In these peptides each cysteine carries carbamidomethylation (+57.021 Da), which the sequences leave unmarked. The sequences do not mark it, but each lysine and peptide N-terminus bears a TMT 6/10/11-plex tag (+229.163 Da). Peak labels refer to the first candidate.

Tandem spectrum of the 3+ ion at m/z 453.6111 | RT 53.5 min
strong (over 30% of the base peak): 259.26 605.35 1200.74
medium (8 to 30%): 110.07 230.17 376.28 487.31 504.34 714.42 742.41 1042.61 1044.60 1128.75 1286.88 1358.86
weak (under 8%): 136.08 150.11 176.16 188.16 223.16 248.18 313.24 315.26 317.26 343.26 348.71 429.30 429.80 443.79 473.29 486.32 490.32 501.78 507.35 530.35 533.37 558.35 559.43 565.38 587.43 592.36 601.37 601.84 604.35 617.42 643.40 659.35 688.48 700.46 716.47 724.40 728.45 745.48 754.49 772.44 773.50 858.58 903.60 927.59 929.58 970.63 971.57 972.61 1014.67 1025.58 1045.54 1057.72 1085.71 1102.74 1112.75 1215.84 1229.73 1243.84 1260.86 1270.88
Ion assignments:
| m/z | ion |
|---|---|
| 376.28 | y(1) +K |
| 504.34 | y(2) +Q |
| 617.42 | y(3) +I |
| 343.26 | b(1) +L |
| 490.32 | b(2) +F |
| 605.35 | b(3) +D |
| 742.41 | b(4) +H |
| 486.32 | y(2)-H2O |
| 487.31 | y(2)-NH3 |
| 724.40 | b(4)-H2O |
| 315.26 | a(1) |
| 714.42 | a(4) |
| 110.07 | imm. H |
| 230.17 | tag ion |
Plausible peptides:
1) LFDHIQK - uncertain, 60%
2) LFDHLQK - outside chance, 35%
The sequence fits with Ile and with Leu.

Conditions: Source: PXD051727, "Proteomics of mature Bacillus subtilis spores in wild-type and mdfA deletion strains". organism=Bacillus subtilis PY79. Experimental condition: strain: PY79; material: mature spores; extract: high pH reversed-phase peptide fraction; fraction: 6. The protease here was trypsin. Acquisition was done on Orbitrap Fusion.